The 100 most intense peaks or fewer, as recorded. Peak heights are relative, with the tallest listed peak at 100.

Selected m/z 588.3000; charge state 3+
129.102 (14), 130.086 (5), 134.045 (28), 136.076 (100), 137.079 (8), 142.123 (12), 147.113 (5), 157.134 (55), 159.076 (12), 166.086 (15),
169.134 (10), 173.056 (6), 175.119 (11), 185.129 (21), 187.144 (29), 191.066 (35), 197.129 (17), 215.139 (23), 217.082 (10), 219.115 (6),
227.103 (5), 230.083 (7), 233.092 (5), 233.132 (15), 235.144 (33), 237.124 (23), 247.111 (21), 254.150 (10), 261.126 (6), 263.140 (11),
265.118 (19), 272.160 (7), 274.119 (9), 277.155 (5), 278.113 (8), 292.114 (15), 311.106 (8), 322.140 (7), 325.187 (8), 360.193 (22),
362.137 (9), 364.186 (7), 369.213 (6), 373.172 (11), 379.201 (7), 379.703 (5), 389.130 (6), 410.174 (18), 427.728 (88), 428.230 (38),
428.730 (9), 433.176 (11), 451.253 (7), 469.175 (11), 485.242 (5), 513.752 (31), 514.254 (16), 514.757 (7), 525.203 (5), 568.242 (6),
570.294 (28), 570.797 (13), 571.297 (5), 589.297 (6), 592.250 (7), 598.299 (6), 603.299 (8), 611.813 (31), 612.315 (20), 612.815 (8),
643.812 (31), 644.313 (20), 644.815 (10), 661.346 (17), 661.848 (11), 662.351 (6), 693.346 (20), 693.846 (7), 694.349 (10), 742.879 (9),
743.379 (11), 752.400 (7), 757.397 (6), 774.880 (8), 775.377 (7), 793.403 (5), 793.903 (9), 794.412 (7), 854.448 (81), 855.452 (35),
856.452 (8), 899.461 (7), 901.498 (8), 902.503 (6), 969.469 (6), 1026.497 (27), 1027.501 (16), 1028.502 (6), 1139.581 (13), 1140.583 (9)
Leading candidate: ITYVM(+15.99)IGDPSH(+57.02)TLSR
Reliability: 0.70
Neutral mass: 1761.878 Da
Fragment matches:
136.08,imm. Y
137.08,imm. Y+i
173.06,internal GD
175.12,y_1
187.14,a_2
197.13,b_2-18
215.14,b_2
219.12,internal VM(+15.99)-28
233.13,internal M(+15.99)I-28
235.14,internal YV-28
237.12,internal TY-28
247.11,internal VM(+15.99)
261.13,internal M(+15.99)I
263.14,internal YV
265.12,internal TY
360.19,b_3-18
364.19,internal TYV
379.20,y_6(2+)
379.70,y_6(2+)+i
410.17,internal YVM(+15.99)
427.73,y_7(2+)
428.23,y_7(2+)+i
428.73,y_7(2+)+2i
433.18,internal M(+15.99)IGD
485.24,y_8(2+)
513.75,y_9(2+)
514.25,y_9(2+)+i
514.76,y_9(2+)+2i
570.29,y_10(2+)
570.80,y_10(2+)+i
571.30,y_10(2+)+2i
611.81,y_11-64(2+)
612.32,y_11-64(2+)+i
612.82,y_11-64(2+)+2i
643.81,y_11(2+)
644.31,y_11(2+)+i
644.82,y_11(2+)+2i
661.35,y_12-64(2+)
661.85,y_12-64(2+)+i
662.35,y_12-64(2+)+2i
693.35,y_12(2+)
693.85,y_12(2+)+i
694.35,y_12(2+)+2i
742.88,y_13-64(2+)
743.38,y_13-64(2+)+i
757.40,y_6
774.88,y_13(2+)
775.38,y_13(2+)+i
854.45,y_7
855.45,y_7+i
856.45,y_7+2i
969.47,y_8
1026.50,y_9
1027.50,y_9+i
1028.50,y_9+2i
1139.58,y_10
1140.58,y_10+i

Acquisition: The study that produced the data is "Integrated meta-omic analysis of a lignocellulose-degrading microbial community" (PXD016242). Sample conditions: organism: SEM1b microbial consortium (Ruminiclostridium thermocellum, Coprothermobacter proteolyticus, Methanothermobacter thermautotrophicus and others); material: cells from culture; medium: spruce cellulose medium; time: 13 h. Proteins were digested with trypsin. Setup: Q Exactive, HCD.